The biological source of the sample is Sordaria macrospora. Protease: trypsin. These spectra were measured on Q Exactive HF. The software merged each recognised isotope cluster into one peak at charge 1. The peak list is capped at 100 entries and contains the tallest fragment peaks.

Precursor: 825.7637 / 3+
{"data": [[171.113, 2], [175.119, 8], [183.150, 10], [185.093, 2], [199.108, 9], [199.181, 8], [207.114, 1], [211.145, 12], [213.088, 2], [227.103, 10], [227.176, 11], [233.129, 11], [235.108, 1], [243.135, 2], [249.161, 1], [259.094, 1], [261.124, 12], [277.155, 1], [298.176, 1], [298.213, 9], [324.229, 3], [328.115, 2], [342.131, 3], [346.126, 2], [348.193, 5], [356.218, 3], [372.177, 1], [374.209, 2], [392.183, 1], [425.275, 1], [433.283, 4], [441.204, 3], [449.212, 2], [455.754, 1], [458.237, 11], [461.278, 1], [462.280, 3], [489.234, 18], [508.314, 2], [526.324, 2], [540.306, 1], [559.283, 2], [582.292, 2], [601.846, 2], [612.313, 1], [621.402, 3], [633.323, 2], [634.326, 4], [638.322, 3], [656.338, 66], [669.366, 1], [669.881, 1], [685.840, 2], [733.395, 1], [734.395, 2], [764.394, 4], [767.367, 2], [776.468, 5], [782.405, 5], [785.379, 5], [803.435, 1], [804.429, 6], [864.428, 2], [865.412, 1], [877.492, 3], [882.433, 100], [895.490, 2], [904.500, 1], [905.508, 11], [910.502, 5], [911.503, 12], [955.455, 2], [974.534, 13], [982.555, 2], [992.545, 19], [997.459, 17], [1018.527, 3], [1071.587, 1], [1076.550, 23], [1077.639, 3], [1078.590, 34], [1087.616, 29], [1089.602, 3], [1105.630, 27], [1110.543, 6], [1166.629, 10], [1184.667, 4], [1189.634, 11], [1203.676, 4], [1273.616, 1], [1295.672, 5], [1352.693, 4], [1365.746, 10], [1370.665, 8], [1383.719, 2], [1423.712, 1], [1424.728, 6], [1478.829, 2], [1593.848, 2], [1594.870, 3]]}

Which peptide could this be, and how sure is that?
PLITTIHESLPYIDPEPTPADR
Confidence: 0.99
Close rivals: nothing close

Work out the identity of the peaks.
175.119 y1; 458.237 y4; 559.283 y5; 656.338 y6; 785.379 y7; 882.433 y8; 997.459 y9; 1110.543 y10; 1273.616 y11; 1370.665 y12; 685.840 y12²⁺; 211.145 b2; 324.229 b3; 425.275 b4; 526.324 b5; 776.468 b7; 905.508 b8; 992.545 b9; 1105.630 b10; 601.846 b11²⁺; 1365.746 b12; 1478.829 b13; 1593.848 b14; 638.322 y6-H2O; 767.367 y7-H2O; 864.428 y8-H2O; 865.412 y8-NH3; 508.314 b5-H2O; 621.402 b6-H2O; 974.534 b9-H2O; 1087.616 b10-H2O; 1184.667 b11-H2O; 183.150 a2; 1077.639 a10; 171.113 internal PT-CO; 185.093 internal DP-CO; 199.108 internal PT; 199.181 internal LI-CO; 213.088 internal DP; 227.103 internal PE; 227.176 internal LI; 233.129 internal PY-CO; 249.161 internal YI-CO; 261.124 internal PY; 277.155 internal YI; 298.176 internal SLP; 342.131 internal DPE; 374.209 internal LPY; 392.183 internal YID; 489.234 internal PYID

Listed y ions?
y1, y4, y5, y6, y7, y8, y9, y10, y11 and y12.

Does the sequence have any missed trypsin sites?
Missed sites: 0.

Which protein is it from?
BCAS2 protein (SMACR_03234, A0A8S8ZWN6), residues 2 to 23.